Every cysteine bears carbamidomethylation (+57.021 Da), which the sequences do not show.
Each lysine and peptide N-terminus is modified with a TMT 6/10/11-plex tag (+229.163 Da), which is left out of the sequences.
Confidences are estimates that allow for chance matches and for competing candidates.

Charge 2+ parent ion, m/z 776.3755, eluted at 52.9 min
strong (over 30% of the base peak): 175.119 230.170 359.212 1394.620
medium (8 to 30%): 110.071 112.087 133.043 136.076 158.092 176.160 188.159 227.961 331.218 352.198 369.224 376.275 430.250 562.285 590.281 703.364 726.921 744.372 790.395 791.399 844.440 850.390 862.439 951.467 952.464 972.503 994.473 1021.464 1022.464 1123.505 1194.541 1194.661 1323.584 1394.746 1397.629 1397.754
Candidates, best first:
- EACLSACLNER (very high, 99%)
Error: -1.3 ppm
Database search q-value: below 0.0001
Neutral mass: 1550.736 Da
Residues whose order the peaks leave open: A6-C7, L8-E10
Fragment ions:
- 112.087: imm. R-NH3
- 133.043: imm. C(cam)
- 158.092: y1-NH3
- 175.119: y1
- 230.170: whole tag
- 331.218: a1
- 359.212: b1
- 430.250: b2
- 562.285: a3
- 590.281: b3
- 703.364: b4
- 790.395: b5
- 1021.464: b7

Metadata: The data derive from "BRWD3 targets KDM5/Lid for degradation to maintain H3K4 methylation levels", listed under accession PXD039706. The sample was prepared from Drosophila melanogaster. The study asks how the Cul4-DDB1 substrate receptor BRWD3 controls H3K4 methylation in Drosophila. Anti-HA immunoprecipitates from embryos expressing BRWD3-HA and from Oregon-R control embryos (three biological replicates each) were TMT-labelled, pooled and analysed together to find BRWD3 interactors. Cleavage enzyme: trypsin. Setup: Orbitrap Fusion, HCD.